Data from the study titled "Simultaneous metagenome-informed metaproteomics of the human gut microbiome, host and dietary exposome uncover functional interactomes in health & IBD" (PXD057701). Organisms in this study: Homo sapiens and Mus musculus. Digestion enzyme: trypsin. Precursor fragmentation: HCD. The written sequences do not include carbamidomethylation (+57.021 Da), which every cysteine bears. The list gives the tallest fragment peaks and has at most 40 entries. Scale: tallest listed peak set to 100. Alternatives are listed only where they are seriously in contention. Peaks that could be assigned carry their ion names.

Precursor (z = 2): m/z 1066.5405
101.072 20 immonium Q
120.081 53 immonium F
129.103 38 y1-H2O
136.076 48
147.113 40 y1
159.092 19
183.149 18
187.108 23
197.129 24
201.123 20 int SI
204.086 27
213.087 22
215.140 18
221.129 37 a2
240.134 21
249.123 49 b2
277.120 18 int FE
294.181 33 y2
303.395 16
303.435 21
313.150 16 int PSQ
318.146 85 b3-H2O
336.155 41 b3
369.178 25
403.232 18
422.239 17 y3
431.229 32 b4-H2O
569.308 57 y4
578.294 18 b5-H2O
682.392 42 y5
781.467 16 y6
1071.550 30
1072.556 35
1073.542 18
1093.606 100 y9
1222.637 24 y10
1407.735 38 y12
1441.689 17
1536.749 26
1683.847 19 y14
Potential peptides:
* TFSIFEGQEPSQVIFQFK [99%]
Modified residues: none | Error: +1.8 ppm | Matched intensity: 66% | Backbone bonds with an ion: 12 of 17 | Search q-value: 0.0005 | From protein: Cadherin-17 (Cdh17, Q9R100) | Residues: 34-51 | Measured neutral mass: 2131.066 Da | Peptide ends: one end was not made by the enzyme | Stretches of unproven order: T1-F2, F5-E6, G7-Q8, P10-Q12